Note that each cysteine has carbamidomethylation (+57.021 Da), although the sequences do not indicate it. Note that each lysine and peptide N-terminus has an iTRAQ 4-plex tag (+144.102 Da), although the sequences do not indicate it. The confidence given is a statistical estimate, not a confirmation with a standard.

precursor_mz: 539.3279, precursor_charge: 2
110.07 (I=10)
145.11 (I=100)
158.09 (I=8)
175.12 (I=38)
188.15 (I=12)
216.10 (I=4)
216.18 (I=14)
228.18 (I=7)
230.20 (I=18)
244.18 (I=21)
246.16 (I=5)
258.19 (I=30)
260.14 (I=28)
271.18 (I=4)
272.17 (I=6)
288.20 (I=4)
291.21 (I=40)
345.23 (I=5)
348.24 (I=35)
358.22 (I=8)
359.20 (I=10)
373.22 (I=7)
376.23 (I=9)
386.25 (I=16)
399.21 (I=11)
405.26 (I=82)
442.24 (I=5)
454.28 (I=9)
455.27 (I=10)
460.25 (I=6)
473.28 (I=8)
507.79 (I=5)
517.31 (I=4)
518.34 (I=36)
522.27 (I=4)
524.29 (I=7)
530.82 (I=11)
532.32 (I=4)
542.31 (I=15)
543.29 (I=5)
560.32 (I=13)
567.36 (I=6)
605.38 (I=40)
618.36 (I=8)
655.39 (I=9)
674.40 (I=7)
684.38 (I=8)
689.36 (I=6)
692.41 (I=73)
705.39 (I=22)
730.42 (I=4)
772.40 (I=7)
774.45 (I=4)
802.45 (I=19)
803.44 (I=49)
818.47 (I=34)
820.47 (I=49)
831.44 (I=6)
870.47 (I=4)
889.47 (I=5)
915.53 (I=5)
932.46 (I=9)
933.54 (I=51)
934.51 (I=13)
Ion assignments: tag ion (145.11) | QS internal (216.10) | a1 (230.20) | b1 (258.19) | y1 (291.21) | y2 (348.24) | b2 (386.25) | y3 (405.26) | b3-H2O (455.27) | b3 (473.28) | y4 (518.34) | precursor-NH3++ (530.82) | a4 (532.32) | b4-H2O (542.31) | b4-NH3 (543.29) | b4 (560.32) | y5 (605.38) | b5-H2O (655.39) | y6-H2O (674.40) | y6 (692.41) | b6 (730.42) | y7-H2O (802.45) | y7-NH3 (803.44) | y7 (820.47)
Call: IQSSLGGK
Conf.: 99%
Also possible: none in contention
Elemental formula: C41[13C]6H84N12[15N]2O14 | Calculated monoisotopic mass: 1076.6433 Da | Bonds covered: 7 of 7 | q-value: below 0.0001 | Taxon: Mus musculus | Precursor neutral mass: 1076.641 Da

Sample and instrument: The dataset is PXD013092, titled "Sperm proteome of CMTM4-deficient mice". Source organism: Mus musculus. Sample conditions: material: sperm; itraq mix: Cmtm4 knockout and wild type. The protease here was trypsin. MS instrument: Q Exactive.